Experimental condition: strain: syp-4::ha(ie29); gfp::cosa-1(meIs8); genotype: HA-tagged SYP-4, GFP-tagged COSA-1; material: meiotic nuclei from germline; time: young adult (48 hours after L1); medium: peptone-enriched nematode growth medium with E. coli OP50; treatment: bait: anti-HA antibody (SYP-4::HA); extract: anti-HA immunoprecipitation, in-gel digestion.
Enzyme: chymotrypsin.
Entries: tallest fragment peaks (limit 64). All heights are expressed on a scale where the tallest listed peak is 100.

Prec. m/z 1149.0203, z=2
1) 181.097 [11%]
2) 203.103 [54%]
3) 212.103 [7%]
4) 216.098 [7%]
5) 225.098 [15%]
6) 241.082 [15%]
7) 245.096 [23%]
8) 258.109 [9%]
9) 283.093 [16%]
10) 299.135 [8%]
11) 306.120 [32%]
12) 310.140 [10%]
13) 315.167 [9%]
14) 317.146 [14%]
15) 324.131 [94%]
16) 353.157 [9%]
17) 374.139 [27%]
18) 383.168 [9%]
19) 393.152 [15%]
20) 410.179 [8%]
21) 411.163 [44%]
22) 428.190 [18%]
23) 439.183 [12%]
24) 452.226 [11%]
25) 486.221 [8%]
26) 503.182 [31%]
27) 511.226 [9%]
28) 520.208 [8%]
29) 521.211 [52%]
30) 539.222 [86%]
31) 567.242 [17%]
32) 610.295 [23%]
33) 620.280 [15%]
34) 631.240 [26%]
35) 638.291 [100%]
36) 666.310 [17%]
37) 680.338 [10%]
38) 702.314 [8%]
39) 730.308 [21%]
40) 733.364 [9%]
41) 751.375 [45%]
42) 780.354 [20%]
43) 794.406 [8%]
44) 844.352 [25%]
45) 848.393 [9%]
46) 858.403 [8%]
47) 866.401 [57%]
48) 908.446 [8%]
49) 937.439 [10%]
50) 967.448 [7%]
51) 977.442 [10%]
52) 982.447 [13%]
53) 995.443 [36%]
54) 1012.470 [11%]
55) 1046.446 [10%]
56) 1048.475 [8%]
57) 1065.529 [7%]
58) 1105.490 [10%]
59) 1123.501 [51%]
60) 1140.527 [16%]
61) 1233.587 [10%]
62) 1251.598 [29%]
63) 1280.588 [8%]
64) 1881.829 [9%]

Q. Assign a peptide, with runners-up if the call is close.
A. DAHSQVLDEQKPM(+15.99)EEQVNPS
P(correct): 99%

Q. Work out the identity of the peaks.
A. y2 = 203.103 | int NP = 212.103 | int SQ = 216.098 | int HS = 225.098 | int PM(+15.99) = 245.096 | int EQ = 258.109 | y3-H2O = 299.135 | b3-H2O = 306.120 | int SQV = 315.167 | y3 = 317.146 | b3 = 324.131 | int HSQ = 353.157 | int PM(+15.99)E = 374.139 | a4 = 383.168 | b4-H2O = 393.152 | b4 = 411.163 | int HSQV = 452.226 | int LDEQ = 486.221 | int PM(+15.99)EE = 503.182 | a5 = 511.226 | b5-H2O = 521.211 | b5 = 539.222 | a6 = 610.295 | b6-H2O = 620.280 | int PM(+15.99)EEQ = 631.240 | b6 = 638.291 | b12-NH3(2+) = 666.310 | int PM(+15.99)EEQV = 730.308 | b7-H2O = 733.364 | b7 = 751.375 | b8-H2O = 848.393 | b8 = 866.401 | a9 = 967.448 | b9-H2O = 977.442 | b17-NH3(2+) = 982.447 | b9 = 995.443 | y9 = 1046.446 | b10-H2O = 1105.490 | b10 = 1123.501 | b11-H2O = 1233.587 | b11 = 1251.598 | b16 = 1881.829

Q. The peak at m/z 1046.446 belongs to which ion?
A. Identity of m/z 1046.446: y9 - the last 9 residues (PMEEQVNPS), charge 1+.

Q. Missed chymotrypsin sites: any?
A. Missed after L7; count 1.

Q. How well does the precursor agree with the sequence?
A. Calculation gives m/z 1149.0212, hence an error of -0.7 ppm.